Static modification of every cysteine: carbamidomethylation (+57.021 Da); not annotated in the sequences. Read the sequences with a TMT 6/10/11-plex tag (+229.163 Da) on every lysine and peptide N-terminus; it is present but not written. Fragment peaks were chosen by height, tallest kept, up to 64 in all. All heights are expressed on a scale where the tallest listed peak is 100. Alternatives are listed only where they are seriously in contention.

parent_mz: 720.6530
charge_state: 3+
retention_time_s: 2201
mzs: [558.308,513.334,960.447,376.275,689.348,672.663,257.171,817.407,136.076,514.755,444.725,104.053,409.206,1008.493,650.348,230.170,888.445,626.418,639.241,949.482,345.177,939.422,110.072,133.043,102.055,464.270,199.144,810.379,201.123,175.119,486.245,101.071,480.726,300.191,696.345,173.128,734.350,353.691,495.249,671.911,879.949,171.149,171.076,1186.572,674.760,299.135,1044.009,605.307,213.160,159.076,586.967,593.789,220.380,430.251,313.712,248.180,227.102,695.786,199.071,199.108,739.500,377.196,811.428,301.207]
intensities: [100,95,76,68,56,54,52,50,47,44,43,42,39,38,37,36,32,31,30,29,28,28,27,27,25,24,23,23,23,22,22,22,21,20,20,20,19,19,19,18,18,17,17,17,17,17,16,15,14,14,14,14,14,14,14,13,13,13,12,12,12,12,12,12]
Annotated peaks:
m/z 175.119: y1
m/z 377.196: y3
m/z 605.307: y5
m/z 734.350: y6
m/z 960.447: y8
m/z 480.726: y8^2
m/z 301.207: b1
m/z 464.270: b2
m/z 650.348: b3
m/z 810.379: b4
m/z 939.422: b5
m/z 102.055: imm(E)
m/z 104.053: imm(M)
m/z 133.043: imm(C(cam))
m/z 136.076: imm(Y)
m/z 230.170: cleaved tag
Shortlist: {"AYWCECTPEEVEAMR": "firm, 99%"}
Mods: only the fixed ones; Theoretical neutral mass: 2158.9325 Da; Error: +2.2 ppm; Explained intensity: 26%; Source protein: Glutamate--tRNA ligase (gltX, A0ABX6NET2); Protein's organism: Oceanidesulfovibrio marinus; Precursor neutral mass: 2158.937 Da; Residues the ladder does not order: C6-T7, P8-E9, V11-E12, A13-M14
Further peaks fit a co-eluting peptide: AEQMQATGASIVVAPCHNCHGGLEDIIHK/5 at m/z 721.17, with y1 376.275, b2 430.251, y2 513.334, b3 558.308, y3 626.418, b4 689.348, y4 739.500, b5 817.407, b6 888.445

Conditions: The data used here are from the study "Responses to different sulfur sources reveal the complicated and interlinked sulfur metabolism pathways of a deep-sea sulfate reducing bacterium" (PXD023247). The biological material was derived from Oceanidesulfovibrio marinus. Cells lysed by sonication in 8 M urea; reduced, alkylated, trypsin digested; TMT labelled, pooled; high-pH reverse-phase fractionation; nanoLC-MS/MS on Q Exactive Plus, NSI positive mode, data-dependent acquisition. The sample: run type: fraction series; strain: CS1; material: cells. The sample was digested using trypsin. MS/MS on Q Exactive Plus, fragmentation by HCD.